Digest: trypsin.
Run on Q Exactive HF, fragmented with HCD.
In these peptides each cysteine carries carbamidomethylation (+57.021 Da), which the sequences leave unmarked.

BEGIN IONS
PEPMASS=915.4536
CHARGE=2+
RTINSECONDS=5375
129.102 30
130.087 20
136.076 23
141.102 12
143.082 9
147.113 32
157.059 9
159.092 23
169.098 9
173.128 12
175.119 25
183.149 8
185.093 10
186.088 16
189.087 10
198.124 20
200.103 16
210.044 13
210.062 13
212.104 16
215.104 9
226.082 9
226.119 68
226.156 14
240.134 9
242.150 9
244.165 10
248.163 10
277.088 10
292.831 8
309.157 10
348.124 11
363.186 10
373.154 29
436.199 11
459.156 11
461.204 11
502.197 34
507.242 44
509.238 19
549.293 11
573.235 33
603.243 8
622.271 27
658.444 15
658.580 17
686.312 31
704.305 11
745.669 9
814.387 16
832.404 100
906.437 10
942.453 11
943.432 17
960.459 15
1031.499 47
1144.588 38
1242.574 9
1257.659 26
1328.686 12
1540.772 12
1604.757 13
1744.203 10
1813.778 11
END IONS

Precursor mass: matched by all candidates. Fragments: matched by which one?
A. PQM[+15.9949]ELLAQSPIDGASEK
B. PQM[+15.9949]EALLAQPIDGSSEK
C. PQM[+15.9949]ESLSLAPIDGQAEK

Candidate B: PQM[+15.9949]EALLAQPIDGSSEK. Counting the matched b and y ions gives 8 for A, 16 for B and 6 for C.

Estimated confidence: 99%
Peak identities:
129.102	y1-H2O
130.087	y1-NH3
147.113	y1
198.124	a2
200.103	internal-AQ
226.119	b2
277.088	internal-M[+15.9949]E
309.157	b3-CH4SO
348.124	internal-M[+15.9949]EA
363.186	y3
373.154	b3
461.204	internal-M[+15.9949]EAL
502.197	b4
507.242	y5
509.238	b5-CH4SO
573.235	b5
622.271	y6
686.312	b6
814.387	y8-H2O
832.404	y8
906.437	precursor-H2O++
942.453	y9-H2O
943.432	y9-NH3
960.459	y9
1031.499	y10
1144.588	y11
1257.659	y12
1328.686	y13
1604.757	y15